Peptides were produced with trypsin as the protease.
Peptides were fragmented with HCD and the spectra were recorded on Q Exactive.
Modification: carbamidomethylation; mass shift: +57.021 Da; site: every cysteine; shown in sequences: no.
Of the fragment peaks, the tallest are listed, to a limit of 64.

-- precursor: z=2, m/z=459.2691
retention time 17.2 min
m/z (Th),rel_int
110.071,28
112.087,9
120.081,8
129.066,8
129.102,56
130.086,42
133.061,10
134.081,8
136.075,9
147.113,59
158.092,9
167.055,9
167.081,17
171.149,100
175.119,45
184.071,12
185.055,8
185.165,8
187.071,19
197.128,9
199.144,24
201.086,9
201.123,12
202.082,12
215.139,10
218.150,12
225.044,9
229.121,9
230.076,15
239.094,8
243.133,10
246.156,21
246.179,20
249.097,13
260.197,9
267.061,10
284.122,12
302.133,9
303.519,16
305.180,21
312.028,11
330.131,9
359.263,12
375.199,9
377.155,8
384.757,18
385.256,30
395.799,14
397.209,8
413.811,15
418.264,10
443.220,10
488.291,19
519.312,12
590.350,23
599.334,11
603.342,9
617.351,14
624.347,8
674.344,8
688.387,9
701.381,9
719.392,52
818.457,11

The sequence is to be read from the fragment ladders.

From precursor m/z 459.2691 and charge 2+, the neutral mass comes to 916.524 Da.

The y series is read from the C-terminus and starts from water plus a proton (19.018):
y1 147.113: +128.095 = K
y2 218.150: +71.037 = A
y3 305.180: +87.030 = S
y4 418.264: +113.084 = L/I
y5 519.312: +101.048 = T
y6 590.350: +71.038 = A
y7 719.392: +129.042 = E
y8 818.457: +99.065 = V
MH+ exceeds the last y ion by 99.07, corresponding to V

The peptide comes out as VVEATLSAK, calculated mass 916.523 Da. The mass differences alone cannot distinguish L from I.

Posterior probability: 0.99
What each peak is: 147.11 y1 | 218.15 y2 | 305.18 y3 | 418.26 y4 | 519.31 y5 | 590.35 y6 | 719.39 y7 | 818.46 y8 | 199.14 b2 | 129.10 y1-H2O | 130.09 y1-NH3 | 201.12 y2-NH3 | 701.38 y7-H2O | 171.15 a2 | 284.12 int. EAT-H2O | 302.13 int. EAT